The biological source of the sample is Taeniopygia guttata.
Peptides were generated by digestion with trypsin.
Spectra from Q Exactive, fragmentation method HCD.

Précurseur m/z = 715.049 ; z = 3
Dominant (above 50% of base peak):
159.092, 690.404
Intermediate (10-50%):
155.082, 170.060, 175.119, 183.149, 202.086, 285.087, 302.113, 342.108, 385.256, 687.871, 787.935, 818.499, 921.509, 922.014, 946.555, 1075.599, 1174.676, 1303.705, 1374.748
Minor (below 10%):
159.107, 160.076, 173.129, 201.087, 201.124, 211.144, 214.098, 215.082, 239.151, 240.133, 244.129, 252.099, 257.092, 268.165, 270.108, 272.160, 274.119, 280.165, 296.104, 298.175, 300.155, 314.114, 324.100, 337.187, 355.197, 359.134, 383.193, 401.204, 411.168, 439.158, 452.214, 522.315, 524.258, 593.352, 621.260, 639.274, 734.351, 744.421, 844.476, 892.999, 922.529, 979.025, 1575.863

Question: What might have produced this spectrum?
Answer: WDGPLSLAEVEQKPAHPLR
Estimated probability: 99%

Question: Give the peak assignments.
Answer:
- 175.12: y1
- 385.26: y3
- 522.32: y4
- 593.35: y5
- 690.40: y6
- 818.50: y7
- 946.56: y8
- 1075.60: y9
- 1174.68: y10
- 1303.71: y11
- 1374.75: y12
- 687.87: y12^2
- 744.42: y13^2
- 787.94: y14^2
- 844.48: y15^2
- 893.00: y16^2
- 921.51: y17^2
- 979.03: y18^2
- 302.11: b2
- 359.13: b3
- 274.12: a2
- 155.08: internal-GP
- 173.13: internal-LS-CO
- 183.15: internal-PL-CO
- 201.09: internal-AE
- 201.12: internal-LS
- 211.14: internal-PL
- 268.17: internal-GPL
- 270.11: internal-DGP
- 272.16: internal-SLA
- 280.17: internal-PLS-H2O
- 298.18: internal-PLS
- 300.16: internal-AEV
- 355.20: internal-GPLS
- 383.19: internal-DGPL
- 401.20: internal-SLAE
- 159.09: imm(W)
- 922.01: y17^2 M+1